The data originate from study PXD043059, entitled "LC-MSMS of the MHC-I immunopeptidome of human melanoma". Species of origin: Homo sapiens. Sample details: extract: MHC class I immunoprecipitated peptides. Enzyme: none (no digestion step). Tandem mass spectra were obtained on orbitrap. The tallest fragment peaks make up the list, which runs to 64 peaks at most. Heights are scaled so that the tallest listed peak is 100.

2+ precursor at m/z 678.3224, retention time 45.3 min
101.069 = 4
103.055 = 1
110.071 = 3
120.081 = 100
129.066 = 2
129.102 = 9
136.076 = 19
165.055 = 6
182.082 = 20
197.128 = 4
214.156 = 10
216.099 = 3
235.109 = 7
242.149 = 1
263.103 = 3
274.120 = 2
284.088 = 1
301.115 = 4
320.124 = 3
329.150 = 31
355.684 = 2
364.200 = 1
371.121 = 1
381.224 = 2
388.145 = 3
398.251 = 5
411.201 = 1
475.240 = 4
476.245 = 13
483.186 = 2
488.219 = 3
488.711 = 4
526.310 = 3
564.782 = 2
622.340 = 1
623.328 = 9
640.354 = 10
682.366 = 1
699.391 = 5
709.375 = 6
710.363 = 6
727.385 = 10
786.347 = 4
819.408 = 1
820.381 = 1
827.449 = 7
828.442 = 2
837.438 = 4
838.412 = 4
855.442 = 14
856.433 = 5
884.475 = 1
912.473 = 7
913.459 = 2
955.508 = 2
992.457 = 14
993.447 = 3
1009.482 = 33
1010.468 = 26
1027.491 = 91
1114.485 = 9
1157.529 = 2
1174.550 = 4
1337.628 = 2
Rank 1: QIRAGNSQGDFY (secure, 99%)
Mods: none; Molecular formula: C58H86N18O20; Intensity explained: 83%; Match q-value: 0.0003; From protein: EGF-containing fibulin-like extracellular matrix protein 2 (EFEMP2, O95967); Residues: 377-388; Protein's organism: Homo sapiens; Measured neutral mass: 1354.630 Da
Ion assignments: 182.082: y1 | 329.150: y2 | 1114.485: y10 | 242.149: b2 | 398.251: b3 | 526.310: b5 | 640.354: b6 | 727.385: b7 | 364.200: b7++ | 855.442: b8 | 912.473: b9 | 1027.491: b10 | 483.186: y4-H2O | 381.224: b3-NH3 | 622.340: b6-H2O | 623.328: b6-NH3 | 709.375: b7-H2O | 710.363: b7-NH3 | 355.684: b7-NH3++ | 837.438: b8-H2O | 838.412: b8-NH3 | 1009.482: b10-H2O | 1010.468: b10-NH3 | 1157.529: b11-NH3 | 101.069: a1 | 214.156: a2 | 699.391: a7 | 827.449: a8 | 884.475: a9 | 129.066: int AG | 216.099: int SQ | 235.109: int DF-CO | 263.103: int DF | 301.115: int QGD | 320.124: int GDF | 388.145: int SQGD | 120.081: immonium F | 136.076: immonium Y